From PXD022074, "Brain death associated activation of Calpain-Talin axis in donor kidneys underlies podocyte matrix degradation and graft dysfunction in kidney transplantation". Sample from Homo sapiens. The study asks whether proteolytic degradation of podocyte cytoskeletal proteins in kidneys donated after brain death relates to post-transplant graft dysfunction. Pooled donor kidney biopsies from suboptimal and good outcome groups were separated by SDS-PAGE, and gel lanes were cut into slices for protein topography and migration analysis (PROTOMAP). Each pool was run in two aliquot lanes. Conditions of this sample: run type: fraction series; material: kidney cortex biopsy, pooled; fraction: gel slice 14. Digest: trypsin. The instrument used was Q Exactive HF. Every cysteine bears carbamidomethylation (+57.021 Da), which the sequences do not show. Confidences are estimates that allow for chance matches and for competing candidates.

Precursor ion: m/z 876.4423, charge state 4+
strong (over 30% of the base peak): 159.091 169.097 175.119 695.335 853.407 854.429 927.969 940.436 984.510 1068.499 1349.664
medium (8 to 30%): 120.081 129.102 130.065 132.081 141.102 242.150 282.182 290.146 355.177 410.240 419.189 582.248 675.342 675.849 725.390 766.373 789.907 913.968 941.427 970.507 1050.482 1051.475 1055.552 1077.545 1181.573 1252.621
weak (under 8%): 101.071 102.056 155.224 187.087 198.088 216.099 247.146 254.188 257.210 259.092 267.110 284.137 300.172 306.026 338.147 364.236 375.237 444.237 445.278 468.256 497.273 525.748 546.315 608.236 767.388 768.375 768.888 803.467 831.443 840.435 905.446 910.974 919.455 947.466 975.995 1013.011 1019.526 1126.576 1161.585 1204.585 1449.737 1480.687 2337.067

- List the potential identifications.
  1. KVFIEDVSREFVEEFIWPAIQSSALYEDR: secure

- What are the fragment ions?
    159.091 imm. W
  854.429 b(14)^2
  940.436 y(8)
  927.969 b(15)^2
  1068.499 y(9)
  169.097 int(PA)
  984.510 b(16)^2
  1349.664 y(12)
  853.407 y(7)
  695.335 y(5)
  175.119 y(1)
  120.081 imm. F
  582.248 y(4)
  789.907 b(13)^2
  141.102 int(PA-CO)
  766.373 y(6)
  675.849 b(11)^2
  1181.573 y(10)
  290.146 y(2)
  355.177 int(WPA)
  675.342 y(12)^2
  1051.475 y(9)-NH3
  410.240 int(PAIQ)
  1077.545 b(17)^2
  282.182 int(PAI)
  1050.482 y(9)-H2O
  242.150 int(IQ)
  419.189 y(3)
  1252.621 y(11)
  725.390 b(12)^2
  101.071 imm. Q
  768.375 y(13)^2
  1161.585 b(19)^2
  919.455 b(15)-NH3^2
  468.256 int(IWPA)
  525.748 y(9)-H2O^2
  975.995 b(16)-NH3^2
  216.099 int(QS)
  375.237 b(3)
  497.273 int(PAIQS)
  102.056 imm. E
  259.092 int(EE)
  247.146 int(VF)
  198.088 int(QS-H2O)
  284.137 int(WP)
  300.172 int(IW)

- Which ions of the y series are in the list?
  y1, y2, y3, y4, y5, y6, y7, y8, y9, y10, y11, y12 and y13.